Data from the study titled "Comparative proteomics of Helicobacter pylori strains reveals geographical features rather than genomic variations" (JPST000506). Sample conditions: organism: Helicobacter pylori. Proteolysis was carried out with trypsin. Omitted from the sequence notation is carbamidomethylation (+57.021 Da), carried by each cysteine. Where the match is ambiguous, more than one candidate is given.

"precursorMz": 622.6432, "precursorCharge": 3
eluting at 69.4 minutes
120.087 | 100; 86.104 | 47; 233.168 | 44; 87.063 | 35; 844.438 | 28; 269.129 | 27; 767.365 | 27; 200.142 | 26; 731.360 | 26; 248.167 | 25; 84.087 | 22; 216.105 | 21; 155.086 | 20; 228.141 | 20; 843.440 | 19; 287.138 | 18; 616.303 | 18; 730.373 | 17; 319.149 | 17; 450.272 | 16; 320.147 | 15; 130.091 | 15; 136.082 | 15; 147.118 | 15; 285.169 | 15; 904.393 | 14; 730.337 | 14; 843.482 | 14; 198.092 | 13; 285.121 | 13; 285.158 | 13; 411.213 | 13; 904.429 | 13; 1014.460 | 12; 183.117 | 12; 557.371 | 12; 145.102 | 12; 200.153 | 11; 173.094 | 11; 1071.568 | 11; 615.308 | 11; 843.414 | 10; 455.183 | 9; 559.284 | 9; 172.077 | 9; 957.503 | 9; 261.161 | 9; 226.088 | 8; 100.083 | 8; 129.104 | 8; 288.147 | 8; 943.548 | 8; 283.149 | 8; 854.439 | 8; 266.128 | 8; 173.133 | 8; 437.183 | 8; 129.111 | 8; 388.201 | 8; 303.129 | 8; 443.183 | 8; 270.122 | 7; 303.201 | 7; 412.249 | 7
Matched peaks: 147.12 y1; 303.20 y3; 450.27 y4; 767.37 y7; 904.43 y8; 261.16 b2; 129.10 y1-H2O; 130.09 y1-NH3; 1014.46 y9-H2O; 616.30 b6-H2O; 233.17 a2
Candidate: FLSASQSIQHGMEFGVK [high]
Modifications: none
Precursor error: -3.4 ppm
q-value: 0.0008
Residues the ladder does not order: F1-L2, S3-Q9, G11-E13, G15-V16